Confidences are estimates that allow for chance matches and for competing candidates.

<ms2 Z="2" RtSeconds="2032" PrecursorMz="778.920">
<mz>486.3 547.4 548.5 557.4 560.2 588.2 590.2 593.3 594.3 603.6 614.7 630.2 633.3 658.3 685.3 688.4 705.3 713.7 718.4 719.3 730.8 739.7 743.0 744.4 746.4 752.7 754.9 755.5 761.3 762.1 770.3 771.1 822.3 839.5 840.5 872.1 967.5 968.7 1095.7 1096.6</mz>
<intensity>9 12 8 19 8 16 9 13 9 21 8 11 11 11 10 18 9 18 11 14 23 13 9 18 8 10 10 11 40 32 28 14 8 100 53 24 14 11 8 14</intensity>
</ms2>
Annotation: 486.3 is y4, 557.4 is y5, 685.3 is y6, 839.5 is y8, 967.5 is y9, 1095.7 is y10, 590.2 is b4, 718.4 is b5, 822.3 is y8-NH3, 840.5 is y8 iso1
What it could be:
- WFQQKPGQAPRTL - 0.99
Mods: none
Formula: C72H109N21O18
Calculated mass: 1555.8259 Da

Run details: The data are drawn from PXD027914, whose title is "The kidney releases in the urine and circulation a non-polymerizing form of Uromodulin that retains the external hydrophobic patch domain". Organism: Homo sapiens. Sample details: method: Orbitrap Fusion Lumos, chymotrypsin digest, CID. Protease: chymotrypsin. Peptides were fragmented with CID. MS2 resolution: low (0.5 m/z tolerance).